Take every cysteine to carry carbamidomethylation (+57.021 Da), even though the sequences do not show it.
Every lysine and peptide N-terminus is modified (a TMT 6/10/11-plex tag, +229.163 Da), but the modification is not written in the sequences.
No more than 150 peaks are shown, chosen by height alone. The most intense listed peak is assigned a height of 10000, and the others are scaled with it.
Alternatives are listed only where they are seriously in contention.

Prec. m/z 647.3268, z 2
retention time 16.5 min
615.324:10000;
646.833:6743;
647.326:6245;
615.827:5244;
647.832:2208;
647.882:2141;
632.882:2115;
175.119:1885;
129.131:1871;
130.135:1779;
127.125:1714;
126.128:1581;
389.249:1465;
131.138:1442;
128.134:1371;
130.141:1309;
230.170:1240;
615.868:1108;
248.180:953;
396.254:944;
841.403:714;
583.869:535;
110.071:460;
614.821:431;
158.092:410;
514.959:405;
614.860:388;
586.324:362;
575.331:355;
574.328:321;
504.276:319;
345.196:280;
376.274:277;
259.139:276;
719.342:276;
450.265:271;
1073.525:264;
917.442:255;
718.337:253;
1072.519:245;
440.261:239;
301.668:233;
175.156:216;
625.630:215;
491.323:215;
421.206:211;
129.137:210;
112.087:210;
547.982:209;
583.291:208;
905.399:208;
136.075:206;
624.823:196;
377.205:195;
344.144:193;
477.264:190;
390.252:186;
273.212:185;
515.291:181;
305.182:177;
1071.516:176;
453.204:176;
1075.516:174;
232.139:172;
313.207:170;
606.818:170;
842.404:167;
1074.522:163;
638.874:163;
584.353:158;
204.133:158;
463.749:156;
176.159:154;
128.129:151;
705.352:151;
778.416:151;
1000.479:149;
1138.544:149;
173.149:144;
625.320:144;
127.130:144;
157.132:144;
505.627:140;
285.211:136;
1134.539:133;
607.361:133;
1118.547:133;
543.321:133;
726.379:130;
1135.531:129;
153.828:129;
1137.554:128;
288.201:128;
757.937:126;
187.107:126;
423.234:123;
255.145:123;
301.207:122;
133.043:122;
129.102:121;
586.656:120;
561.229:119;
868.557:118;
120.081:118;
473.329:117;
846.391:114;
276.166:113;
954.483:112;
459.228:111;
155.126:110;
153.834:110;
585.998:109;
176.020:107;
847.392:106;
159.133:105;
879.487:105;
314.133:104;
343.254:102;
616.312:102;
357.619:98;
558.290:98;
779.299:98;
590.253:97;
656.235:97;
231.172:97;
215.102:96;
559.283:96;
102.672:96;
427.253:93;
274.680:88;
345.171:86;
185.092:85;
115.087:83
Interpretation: M[+15.9949]HFEDITR
ID confidence: high, 98%
Modifications: oxidation on M1
Molecular formula: C53[13C]4H89N14[15N]O17S
Monoisotopic mass: 1292.6386 Da
Share of listed intensity explained: 60%
Cleavages seen: 5 of 7
Stretches of unproven order: H2-E4
Peak assignments:
m/z 175.12: y1
m/z 276.17: y2
m/z 389.25: y3
m/z 504.28: y4
m/z 917.44: y7
m/z 459.23: y7²⁺
m/z 377.21: b1
m/z 905.40: b5
m/z 453.20: b5²⁺
m/z 158.09: y1-NH3
m/z 259.14: y2-NH3
m/z 450.27: b2-CH4SO
m/z 726.38: b4-CH4SO
m/z 841.40: b5-CH4SO
m/z 954.48: b6-CH4SO
m/z 1000.48: b6-H2O
m/z 615.32: precursor-CH4SO²⁺
m/z 647.33: precursor²⁺
m/z 110.07: Imm-H
m/z 112.09: Imm-R-NH3
m/z 120.08: Imm-F
m/z 230.17: cleaved tag
m/z 126.13: reporter ion
m/z 127.13: reporter ion
m/z 127.13: reporter ion
m/z 128.13: reporter ion
m/z 128.13: reporter ion
m/z 129.13: reporter ion
m/z 129.14: reporter ion
m/z 130.14: reporter ion
m/z 130.14: reporter ion
m/z 131.14: reporter ion
m/z 231.17: cleaved tag iso1
m/z 390.25: y3 iso1
m/z 615.83: precursor-CH4SO²⁺ iso1
m/z 647.83: precursor²⁺ iso1
m/z 842.40: b5-CH4SO iso1

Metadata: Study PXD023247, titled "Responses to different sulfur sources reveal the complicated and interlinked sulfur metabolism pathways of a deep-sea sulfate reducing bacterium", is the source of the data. Sampled organism(s): Oceanidesulfovibrio marinus. Experimental condition: run type: fraction series; strain: CS1; material: cells. The peptides come from proteins digested with trypsin. MS2 spectra: HCD, acquired on Q Exactive Plus.